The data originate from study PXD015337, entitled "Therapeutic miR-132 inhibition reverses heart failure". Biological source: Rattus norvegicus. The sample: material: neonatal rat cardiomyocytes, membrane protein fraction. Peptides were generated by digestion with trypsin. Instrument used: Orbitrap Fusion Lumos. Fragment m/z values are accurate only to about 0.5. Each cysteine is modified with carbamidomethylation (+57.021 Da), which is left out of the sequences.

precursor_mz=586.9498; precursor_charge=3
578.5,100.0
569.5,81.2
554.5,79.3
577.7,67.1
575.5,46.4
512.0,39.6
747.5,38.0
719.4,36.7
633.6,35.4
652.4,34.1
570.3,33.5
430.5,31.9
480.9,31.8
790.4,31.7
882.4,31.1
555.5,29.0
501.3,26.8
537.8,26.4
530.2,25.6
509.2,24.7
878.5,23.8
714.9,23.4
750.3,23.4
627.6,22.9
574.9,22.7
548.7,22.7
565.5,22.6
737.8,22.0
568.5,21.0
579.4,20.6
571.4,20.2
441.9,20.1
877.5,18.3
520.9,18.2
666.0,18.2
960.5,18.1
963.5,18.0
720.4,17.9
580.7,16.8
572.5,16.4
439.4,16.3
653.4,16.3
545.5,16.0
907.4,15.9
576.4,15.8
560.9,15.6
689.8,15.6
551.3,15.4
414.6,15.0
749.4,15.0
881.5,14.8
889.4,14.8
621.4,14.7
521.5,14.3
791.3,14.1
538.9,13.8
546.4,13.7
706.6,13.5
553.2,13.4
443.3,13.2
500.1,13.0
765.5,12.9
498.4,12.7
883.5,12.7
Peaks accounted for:
501.3,y4
719.4,y6
882.4,y7
441.9,y7^2
554.5,y9^2
633.6,y11^2
765.5,y13^2
551.3,b5
652.4,b6
749.4,b7
877.5,b8
439.4,b8^2
520.9,b9^2
653.4,b6 13C
720.4,y6 13C
883.5,y7 13C
Candidate peptides:
- TKYTGTPQYMSPEQK - almost certain, 99%
PTMs: none | Calculated mass: 1757.8294 Da | Precursor error: -1.1 ppm | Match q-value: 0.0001 | Protein's organism: Rattus norvegicus | Measured neutral mass: 1757.828 Da | Stretches of unproven order: T1-K2, Y3-T4, M10-S11, P12-K15